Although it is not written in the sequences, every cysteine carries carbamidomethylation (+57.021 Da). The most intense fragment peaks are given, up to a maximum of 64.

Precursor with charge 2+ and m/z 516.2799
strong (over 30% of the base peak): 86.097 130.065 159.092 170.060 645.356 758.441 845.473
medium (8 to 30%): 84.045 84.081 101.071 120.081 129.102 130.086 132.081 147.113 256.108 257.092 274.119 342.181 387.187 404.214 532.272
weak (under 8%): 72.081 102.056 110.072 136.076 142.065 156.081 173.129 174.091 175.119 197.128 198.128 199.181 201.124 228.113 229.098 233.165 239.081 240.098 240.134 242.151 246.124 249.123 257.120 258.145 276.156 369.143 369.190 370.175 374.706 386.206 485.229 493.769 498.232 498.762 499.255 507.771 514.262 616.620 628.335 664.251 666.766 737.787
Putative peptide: WSLLQQQ(deam)K
How sure: very high, 98%
Molecular formula: C47H74N12O14
Matched intensity: 67%
Backbone bonds with an ion: 7 of 7
Protein match: Keratin, type II cytoskeletal 8 (KRT8, P05787)
Position in protein: 123-130
Species: Homo sapiens
Observed mass: 1030.545 Da
Order not shown by the fragments: none
Annotation: 147.11 y1 | 276.16 y2 | 404.21 y3 | 532.27 y4 | 645.36 y5 | 758.44 y6 | 845.47 y7 | 274.12 b2 | 129.10 y1-18 | 130.09 y1-17 | 258.15 y2-18 | 386.21 y3-18 | 387.19 y3-17 | 514.26 y4-18 | 256.11 b2-18 | 369.19 b3-18 | 246.12 a2 | 507.77 prec-17^2+ | 173.13 int(SL-28) | 201.12 int(SL) | 242.15 int(LQ) | 84.05 imm(Q-17) | 84.08 imm(K-17) | 86.10 imm(L/I) | 101.07 imm(Q) | 159.09 imm(W)

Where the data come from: Biological source: Homo sapiens. The sample: run type: fraction series; strain: MHCC97H; material: cells; health: hepatocellular carcinoma; method: Q Exactive, data-dependent LC-MS/MS; fraction: fraction 10. For these spectra the fragmentation method was HCD.